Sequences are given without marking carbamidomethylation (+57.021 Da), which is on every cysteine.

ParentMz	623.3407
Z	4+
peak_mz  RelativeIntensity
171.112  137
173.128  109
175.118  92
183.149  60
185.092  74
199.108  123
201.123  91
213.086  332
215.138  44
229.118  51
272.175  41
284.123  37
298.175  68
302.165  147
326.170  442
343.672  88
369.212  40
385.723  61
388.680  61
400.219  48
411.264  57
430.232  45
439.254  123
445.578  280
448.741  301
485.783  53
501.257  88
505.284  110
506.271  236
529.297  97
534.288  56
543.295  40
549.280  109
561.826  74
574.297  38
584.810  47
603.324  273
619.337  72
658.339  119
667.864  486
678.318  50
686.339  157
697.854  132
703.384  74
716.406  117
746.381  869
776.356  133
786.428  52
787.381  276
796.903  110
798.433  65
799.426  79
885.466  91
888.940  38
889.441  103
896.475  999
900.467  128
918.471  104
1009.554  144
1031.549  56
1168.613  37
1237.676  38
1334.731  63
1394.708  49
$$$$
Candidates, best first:
* TPSSKPSISLSAPDILPLHCTIR, 99%
Chemical formula: C109H184N30O34S
Calculated monoisotopic mass: 2489.3312 Da
Mass error: +1.0 ppm
Matched intensity: 58%
Backbone bonds with an ion: 13 of 22
Protein match: Ras-associating and dilute domain-containing protein (RADIL, Q96JH8)
Protein's organism: Homo sapiens
Measured neutral mass: 2489.334 Da
Order not shown by the fragments: T1-P2, S3-I8, L10-S11, C20-I22
Annotated peaks:
171.112: a2
173.128: internal SI-CO
175.118: y1
185.092: internal PS
199.108: b2
201.123: internal SI
213.086: internal PD
215.138: internal TI
229.118: internal DI
284.123: internal APD
298.175: internal PSI
326.170: internal PDI
343.672: y5 2+
369.212: internal LSAP
400.219: y6 2+
439.254: internal PDIL
445.578: y11 3+
448.741: y7 2+
505.284: y8 2+
534.288: b11-H2O 2+
543.295: b11 2+
549.280: y4
561.826: y9 2+
619.337: y10 2+
667.864: y11 2+
686.339: y5
703.384: y12 2+
798.433: b8
799.426: y6
885.466: b9
896.475: y7
1009.554: y8
1237.676: y10
1334.731: y11

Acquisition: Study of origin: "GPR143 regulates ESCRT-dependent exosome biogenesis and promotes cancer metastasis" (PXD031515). In terms of species, the sample is from Homo sapiens. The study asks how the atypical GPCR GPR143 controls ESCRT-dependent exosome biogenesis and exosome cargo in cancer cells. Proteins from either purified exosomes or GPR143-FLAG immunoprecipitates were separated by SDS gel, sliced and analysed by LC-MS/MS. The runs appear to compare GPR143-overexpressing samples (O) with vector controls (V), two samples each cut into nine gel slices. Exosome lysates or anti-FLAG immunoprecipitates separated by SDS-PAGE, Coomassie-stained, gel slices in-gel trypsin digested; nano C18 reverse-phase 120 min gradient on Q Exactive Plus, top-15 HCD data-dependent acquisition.